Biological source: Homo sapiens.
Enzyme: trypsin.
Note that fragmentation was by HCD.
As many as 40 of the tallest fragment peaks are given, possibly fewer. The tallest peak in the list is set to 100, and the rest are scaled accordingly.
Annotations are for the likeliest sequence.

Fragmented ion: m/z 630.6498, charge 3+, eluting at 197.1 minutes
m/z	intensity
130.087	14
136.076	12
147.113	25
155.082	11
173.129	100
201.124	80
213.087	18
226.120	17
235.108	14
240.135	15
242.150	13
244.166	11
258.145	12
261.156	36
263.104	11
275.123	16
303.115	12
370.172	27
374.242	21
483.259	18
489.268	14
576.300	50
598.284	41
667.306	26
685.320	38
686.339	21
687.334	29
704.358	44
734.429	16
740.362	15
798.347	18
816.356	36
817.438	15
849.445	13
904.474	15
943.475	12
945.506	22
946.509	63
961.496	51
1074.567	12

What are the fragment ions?
- y1, 147.113
- y2, 261.156
- y3, 374.242
- y4, 489.268
- y5, 576.300
- y6, 704.358
- y7, 817.438
- y8, 904.474
- y9, 961.496
- b2, 155.082
- b4, 370.172
- b5, 483.259
- b6, 598.284
- b7, 685.320
- b8, 816.356
- y1-NH3, 130.087
- y6-NH3, 687.334
- b7-H2O, 667.306
- b8-H2O, 798.347
- internal-SL-CO, 173.129
- internal-SL, 201.124
- internal-LGS-H2O, 240.135
- internal-QL, 242.150
- internal-LGS, 258.145

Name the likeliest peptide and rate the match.
PGSQLDSMLGSLQSDLNK
Match probability: 99%

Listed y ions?
y1, y2, y3, y4, y5, y6, y7, y8 and y9.

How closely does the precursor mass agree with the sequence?
Theoretical m/z = 630.6473, thus error = +4.0 ppm.

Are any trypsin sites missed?
No, none.